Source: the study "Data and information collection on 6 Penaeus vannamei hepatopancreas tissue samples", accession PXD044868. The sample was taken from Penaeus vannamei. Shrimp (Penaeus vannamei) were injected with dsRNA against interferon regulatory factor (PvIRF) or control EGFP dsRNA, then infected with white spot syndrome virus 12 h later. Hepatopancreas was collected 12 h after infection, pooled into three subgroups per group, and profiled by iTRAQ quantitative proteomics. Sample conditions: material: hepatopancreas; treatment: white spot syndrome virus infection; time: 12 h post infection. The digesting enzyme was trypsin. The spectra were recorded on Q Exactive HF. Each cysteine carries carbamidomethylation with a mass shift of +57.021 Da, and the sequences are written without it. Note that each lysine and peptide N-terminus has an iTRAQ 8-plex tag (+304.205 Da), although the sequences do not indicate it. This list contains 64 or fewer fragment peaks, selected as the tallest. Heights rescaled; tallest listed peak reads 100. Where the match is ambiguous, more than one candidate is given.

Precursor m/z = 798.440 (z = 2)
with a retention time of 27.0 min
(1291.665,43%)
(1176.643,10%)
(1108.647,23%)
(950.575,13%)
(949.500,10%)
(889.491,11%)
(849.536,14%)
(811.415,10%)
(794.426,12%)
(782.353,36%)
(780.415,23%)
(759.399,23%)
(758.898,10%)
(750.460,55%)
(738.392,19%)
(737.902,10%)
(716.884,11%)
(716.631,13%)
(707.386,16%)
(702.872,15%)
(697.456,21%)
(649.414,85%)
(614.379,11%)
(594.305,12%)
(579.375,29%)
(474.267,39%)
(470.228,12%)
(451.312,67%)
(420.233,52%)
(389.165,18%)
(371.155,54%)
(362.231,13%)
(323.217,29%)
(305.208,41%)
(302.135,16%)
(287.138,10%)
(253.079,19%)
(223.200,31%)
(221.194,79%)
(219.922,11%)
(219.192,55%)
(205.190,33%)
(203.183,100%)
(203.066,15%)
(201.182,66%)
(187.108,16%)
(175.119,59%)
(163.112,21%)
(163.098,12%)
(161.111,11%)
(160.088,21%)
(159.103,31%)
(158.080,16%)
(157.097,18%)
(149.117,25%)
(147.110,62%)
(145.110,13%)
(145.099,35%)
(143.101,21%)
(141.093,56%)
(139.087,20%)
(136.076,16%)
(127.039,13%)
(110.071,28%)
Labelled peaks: immonium Y (136.076) | b(1) (420.233) | y(1) (451.312) | b(3) (594.305) | y(2) (614.379) | b(4) (707.386) | b(5) (794.426) | y(5) (889.491) | y(8) (1176.643)
Assignment: DSSLSSTYK
Posterior probability: 75%
Other possibilities: none close
Precursor neutral mass: 1594.865 Da